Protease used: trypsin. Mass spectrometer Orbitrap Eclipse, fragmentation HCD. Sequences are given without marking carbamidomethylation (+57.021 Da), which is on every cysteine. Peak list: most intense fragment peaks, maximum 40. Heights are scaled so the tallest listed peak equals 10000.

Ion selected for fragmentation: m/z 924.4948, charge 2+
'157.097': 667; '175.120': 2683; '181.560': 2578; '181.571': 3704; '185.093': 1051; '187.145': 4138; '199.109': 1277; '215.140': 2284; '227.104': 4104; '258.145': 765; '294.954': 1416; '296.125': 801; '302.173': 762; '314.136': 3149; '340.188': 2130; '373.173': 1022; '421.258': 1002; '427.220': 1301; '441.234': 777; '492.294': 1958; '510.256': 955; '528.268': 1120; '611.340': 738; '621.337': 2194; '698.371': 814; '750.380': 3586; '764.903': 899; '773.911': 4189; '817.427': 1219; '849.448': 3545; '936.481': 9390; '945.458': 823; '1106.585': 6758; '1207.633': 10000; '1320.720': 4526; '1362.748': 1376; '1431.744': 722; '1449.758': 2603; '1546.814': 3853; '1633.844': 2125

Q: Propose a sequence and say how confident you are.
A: TLSPELTK(+42.01)SVEEAFVR [99%]

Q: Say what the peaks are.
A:
157.097,internal-SP-CO
175.120,y1
185.093,internal-SP
187.145,a2
199.109,internal-PE-CO
215.140,b2
227.104,internal-PE
258.145,internal-K(+42.01)S
296.125,internal-SPE-H2O
302.173,b3
314.136,internal-SPE
340.188,internal-PEL
421.258,y3
427.220,internal-LSPE
441.234,internal-PELT
492.294,y4
510.256,b5-H2O
528.268,b5
611.340,internal-PELTK(+42.01)
621.337,y5
698.371,internal-PELTK(+42.01)S
750.380,y6
764.903,y13-H2O²⁺
773.911,y13²⁺
817.427,y14²⁺
849.448,y7
936.481,y8
1106.585,y9
1207.633,y10
1320.720,y11
1431.744,y12-H2O
1449.758,y12
1546.814,y13
1633.844,y14

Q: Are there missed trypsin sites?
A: No missed cleavages.